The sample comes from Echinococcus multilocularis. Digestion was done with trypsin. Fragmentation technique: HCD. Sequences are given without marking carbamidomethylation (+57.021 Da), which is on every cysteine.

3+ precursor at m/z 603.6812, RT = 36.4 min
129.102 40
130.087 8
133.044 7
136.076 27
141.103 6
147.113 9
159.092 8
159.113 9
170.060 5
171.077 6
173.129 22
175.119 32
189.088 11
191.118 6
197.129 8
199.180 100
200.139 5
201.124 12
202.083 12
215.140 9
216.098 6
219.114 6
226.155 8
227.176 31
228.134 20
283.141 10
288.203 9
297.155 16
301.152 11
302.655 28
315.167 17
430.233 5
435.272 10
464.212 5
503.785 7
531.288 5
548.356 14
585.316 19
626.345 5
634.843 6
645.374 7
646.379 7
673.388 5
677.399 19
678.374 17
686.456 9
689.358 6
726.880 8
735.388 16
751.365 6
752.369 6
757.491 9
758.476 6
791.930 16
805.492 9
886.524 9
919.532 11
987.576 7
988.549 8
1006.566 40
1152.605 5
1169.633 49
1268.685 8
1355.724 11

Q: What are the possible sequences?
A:
- LIINSVYSNKEIFLR - confident

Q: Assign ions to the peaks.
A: 175.119 -> y1, 288.203 -> y2, 435.272 -> y3, 548.356 -> y4, 677.399 -> y5, 805.492 -> y6, 919.532 -> y7, 1006.566 -> y8, 503.785 -> y8++, 1169.633 -> y9, 585.316 -> y9++, 1268.685 -> y10, 634.843 -> y10++, 1355.724 -> y11, 678.374 -> y11++, 735.388 -> y12++, 791.930 -> y13++, 227.176 -> b2, 988.549 -> y8-H2O, 1152.605 -> y9-NH3, 626.345 -> y10-NH3++, 726.880 -> y12-NH3++, 199.180 -> a2, 200.139 -> int. IN-CO, 202.083 -> int. NS, 228.134 -> int. IN, 283.141 -> int. NSV-H2O, 297.155 -> int. INS-H2O, 301.152 -> int. NSV, 315.167 -> int. INS, 464.212 -> int. NSVY, 136.076 -> imm. Y

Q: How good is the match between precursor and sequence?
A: Against the calculated m/z of 603.6805, the error is +1.2 ppm.

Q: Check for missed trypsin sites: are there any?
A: 1; cleavage was missed after K10.